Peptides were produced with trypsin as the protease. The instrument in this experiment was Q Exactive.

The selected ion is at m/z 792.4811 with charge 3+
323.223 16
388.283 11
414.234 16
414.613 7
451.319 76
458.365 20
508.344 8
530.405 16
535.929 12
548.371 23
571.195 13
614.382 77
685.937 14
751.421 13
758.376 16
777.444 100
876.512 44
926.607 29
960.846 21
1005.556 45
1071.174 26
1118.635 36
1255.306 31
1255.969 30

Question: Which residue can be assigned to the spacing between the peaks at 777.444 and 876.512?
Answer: The gap amounts to 99.068; the matching residue is valine (V) at residue mass 99.068.

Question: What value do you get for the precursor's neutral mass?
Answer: Take the m/z, subtract 1.00728, multiply what remains by 3, and you get 2374.421 Da.

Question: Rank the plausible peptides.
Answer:
* (tmtpro)-K(tmtpro)YPFILEVYYK(tmtpro) (99%)

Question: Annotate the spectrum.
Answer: y(1)+ = 451.319 | y(2)+ = 614.382 | y(3)+ = 777.444 | y(4)+ = 876.512 | y(5)+ = 1005.556 | y(6)+ = 1118.635 | b(6)++ = 685.937